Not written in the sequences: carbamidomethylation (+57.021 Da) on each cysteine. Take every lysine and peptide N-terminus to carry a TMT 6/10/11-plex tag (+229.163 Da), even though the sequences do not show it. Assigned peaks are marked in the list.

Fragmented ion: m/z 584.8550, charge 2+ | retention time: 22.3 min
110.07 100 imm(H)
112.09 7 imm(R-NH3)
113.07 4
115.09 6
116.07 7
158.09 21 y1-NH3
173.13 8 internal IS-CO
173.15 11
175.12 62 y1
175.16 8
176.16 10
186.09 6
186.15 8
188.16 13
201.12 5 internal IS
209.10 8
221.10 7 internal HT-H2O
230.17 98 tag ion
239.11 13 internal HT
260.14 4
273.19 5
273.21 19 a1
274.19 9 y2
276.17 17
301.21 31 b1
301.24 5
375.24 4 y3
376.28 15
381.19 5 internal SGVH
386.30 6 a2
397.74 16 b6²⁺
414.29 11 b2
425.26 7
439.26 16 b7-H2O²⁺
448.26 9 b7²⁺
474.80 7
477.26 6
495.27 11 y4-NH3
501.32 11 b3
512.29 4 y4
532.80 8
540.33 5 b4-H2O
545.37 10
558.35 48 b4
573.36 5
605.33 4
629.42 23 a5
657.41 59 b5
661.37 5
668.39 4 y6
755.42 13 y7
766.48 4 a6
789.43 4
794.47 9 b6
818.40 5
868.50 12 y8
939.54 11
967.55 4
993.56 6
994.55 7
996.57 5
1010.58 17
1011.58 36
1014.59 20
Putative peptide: AISGVHTVR, 99%
Mass error: +2.4 ppm; Share of listed intensity explained: 69%; Bonds covered: 8 of 8; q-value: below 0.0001; Order not shown by the fragments: none

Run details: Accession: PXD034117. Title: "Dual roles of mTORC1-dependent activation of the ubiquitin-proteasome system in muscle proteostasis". The sample analysed here came from Mus musculus. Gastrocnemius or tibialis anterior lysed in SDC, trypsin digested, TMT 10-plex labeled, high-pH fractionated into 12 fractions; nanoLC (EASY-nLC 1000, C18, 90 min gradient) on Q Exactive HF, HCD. Experimental condition: material: skeletal muscle. Cleaved with trypsin. Acquisition was done on Q Exactive HF.